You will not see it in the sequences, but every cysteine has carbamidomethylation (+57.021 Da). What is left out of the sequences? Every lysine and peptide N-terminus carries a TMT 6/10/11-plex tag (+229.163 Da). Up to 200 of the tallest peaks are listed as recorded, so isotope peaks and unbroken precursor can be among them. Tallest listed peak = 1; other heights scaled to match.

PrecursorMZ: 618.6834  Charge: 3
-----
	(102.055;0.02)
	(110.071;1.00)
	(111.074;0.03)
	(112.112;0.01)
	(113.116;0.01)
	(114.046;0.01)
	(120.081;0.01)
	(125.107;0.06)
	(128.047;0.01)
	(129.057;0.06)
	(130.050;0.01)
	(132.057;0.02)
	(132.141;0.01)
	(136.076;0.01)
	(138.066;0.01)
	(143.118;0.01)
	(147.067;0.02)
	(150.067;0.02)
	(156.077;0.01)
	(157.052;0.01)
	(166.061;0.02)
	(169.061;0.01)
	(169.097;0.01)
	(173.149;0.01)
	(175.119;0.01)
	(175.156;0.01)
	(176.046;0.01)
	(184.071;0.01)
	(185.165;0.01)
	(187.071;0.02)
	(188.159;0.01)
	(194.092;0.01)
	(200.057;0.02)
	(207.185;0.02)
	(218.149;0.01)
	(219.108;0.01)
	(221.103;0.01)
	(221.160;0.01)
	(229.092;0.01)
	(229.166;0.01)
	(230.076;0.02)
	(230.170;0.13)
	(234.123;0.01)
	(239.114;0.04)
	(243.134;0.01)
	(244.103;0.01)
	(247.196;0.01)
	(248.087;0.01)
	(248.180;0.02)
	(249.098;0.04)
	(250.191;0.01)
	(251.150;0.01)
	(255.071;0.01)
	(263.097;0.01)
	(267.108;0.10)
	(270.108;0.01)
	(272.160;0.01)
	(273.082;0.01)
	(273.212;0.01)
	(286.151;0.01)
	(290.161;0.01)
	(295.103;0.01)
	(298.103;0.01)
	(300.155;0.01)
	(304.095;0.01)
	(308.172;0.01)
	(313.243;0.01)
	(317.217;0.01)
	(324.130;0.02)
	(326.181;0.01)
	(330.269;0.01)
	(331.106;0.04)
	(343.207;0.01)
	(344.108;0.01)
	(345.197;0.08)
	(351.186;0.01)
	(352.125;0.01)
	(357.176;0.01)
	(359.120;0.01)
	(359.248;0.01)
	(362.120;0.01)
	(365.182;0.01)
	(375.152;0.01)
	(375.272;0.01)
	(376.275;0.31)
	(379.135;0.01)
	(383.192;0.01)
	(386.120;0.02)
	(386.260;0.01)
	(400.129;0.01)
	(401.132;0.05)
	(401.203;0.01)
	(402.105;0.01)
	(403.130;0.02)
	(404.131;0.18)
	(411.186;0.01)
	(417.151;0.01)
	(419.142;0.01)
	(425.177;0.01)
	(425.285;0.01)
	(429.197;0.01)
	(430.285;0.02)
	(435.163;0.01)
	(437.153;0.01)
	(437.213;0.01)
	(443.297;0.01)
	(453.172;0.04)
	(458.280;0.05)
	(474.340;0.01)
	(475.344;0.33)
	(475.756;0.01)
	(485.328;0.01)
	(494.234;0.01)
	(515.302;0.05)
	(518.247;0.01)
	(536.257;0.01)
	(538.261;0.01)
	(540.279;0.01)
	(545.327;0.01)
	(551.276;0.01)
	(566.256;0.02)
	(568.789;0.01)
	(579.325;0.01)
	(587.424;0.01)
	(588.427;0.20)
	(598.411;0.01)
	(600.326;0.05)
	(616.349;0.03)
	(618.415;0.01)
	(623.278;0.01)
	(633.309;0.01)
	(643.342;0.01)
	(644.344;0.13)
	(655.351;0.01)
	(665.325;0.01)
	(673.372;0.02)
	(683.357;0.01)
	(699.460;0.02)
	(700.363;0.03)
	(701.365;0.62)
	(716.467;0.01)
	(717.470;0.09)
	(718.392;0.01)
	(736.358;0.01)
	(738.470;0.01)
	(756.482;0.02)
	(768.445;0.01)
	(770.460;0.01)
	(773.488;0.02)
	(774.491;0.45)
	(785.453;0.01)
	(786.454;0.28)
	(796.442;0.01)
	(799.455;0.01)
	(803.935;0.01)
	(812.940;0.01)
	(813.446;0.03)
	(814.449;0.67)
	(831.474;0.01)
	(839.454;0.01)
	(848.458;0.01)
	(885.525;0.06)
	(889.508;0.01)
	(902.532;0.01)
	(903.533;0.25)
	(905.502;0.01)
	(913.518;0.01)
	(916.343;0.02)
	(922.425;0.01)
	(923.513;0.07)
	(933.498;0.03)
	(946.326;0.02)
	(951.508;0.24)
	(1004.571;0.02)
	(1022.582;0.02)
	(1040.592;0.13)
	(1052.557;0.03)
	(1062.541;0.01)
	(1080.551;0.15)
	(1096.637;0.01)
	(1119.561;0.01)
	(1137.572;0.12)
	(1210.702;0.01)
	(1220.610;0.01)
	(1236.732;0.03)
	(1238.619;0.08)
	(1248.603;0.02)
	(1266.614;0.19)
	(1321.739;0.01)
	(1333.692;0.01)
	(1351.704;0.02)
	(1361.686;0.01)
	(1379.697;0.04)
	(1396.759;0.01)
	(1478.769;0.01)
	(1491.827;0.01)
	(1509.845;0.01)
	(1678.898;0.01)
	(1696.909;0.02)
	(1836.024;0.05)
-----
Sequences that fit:
#1 DIGEGIHEGEIVK (near certain, 99%)
Chemical formula: C76[13C]8H138N18[15N]2O26
Theoretical neutral mass: 1853.0300 Da
Bond coverage: 12 of 12
Measured neutral mass: 1853.028 Da
Peak annotations:
mz,ion
376.28,y1 +K
475.34,y2 +V
588.43,y3 +I
717.47,y4 +E
774.49,y5 +G
903.53,y6 +E
1040.59,y7 +H
1210.70,y9 +GI
1396.76,y11 +GE
1509.85,y12 +I
345.20,b1 +D
458.28,b2 +I
515.30,b3 +G
644.34,b4 +E
701.37,b5 +G
814.45,b6 +I
951.51,b7 +H
1080.55,b8 +E
1137.57,b9 +G
1266.61,b10 +E
1379.70,b11 +I
1478.77,b12 +V
359.25,y1-NH3
699.46,y4-H2O
756.48,y5-H2O
885.53,y6-H2O
1022.58,y7-H2O
1321.74,y10-H2O
1491.83,y12-H2O
683.36,b5-H2O
796.44,b6-H2O
933.50,b7-H2O
1062.54,b8-H2O
1119.56,b9-H2O
1248.60,b10-H2O
1361.69,b11-H2O
430.29,a2
616.35,a4
673.37,a5
786.45,a6
923.51,a7
1052.56,a8
1238.62,a10
1351.70,a11
169.06,internal GE-H2O
187.07,internal GE
239.11,internal HE-CO
243.13,internal EI
249.10,internal HE-H2O
251.15,internal IH
267.11,internal HE
300.16,internal IGE
308.17,internal GIH
324.13,internal HEG
357.18,internal IGEG
429.20,internal EGEI
437.21,internal EGIH
453.17,internal HEGE
102.06,immonium E
110.07,immonium H
230.17,tag ion
111.07,immonium H isotope

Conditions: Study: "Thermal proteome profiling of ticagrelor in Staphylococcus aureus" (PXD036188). The sample was obtained from Staphylococcus aureus. Recorded for this sample: tmt mix: ticagrelor doses and temperatures (2D thermal proteome profiling). Proteins were cut into peptides with trypsin. Acquisition was done on Q Exactive.